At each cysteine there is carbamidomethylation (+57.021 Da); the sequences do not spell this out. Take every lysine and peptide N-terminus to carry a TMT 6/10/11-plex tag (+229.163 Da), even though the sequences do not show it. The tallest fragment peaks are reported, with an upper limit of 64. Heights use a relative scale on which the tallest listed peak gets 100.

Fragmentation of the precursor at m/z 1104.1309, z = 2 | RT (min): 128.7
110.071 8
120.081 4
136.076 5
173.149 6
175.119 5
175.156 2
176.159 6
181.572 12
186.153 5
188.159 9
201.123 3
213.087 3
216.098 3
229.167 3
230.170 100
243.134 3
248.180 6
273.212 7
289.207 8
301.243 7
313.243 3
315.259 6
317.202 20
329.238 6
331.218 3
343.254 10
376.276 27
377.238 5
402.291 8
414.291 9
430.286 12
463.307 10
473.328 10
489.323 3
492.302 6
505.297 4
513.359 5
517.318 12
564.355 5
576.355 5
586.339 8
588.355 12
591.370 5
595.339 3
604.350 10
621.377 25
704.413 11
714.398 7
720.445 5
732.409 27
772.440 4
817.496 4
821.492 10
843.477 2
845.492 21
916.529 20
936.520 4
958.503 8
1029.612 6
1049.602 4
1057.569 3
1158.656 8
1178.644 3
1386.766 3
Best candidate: SLSSQLALELDTVGTSK (99%)
Elemental formula: C90[13C]8H169N21[15N]2O33
Calculated mass: 2206.2462 Da
Backbone bonds with an ion: 16 of 16
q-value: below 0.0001
Protein match: Protein SON (Son, Q9QX47)
Position in protein: 1621-1637
Protein's organism: Mus musculus
Assigned peaks:
mz,ion
201.123,LS internal
216.098,SQ internal
230.170,tag ion
243.134,LE internal
289.207,a1
317.202,b1
376.276,y1
402.291,a2
430.286,b2
463.307,y2
489.323,a3
517.318,b3
564.355,y3
576.355,a4
586.339,b4-18
604.350,b4
621.377,y4
704.413,a5
714.398,b5-18
720.445,y5
732.409,b5
817.496,a6
821.492,y6
845.492,b6
916.529,b7
936.520,y7
1029.612,b8
1049.602,y8
1158.656,b9
1178.644,y9
1386.766,b11

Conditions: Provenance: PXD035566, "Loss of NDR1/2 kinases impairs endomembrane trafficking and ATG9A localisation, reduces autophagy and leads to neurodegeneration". Sample: Mus musculus. Experimental condition: strain: C57BL/6J background; material: hippocampus; time: postnatal day 20; extract: total proteome (phospho-enrichment flow-through), high-pH reversed-phase fraction; tmt mix: 5 control and 5 Ndr1/2 double knockout hippocampi; fraction: high-pH fraction 4. Proteins were digested with trypsin. Setup: Orbitrap Eclipse, HCD.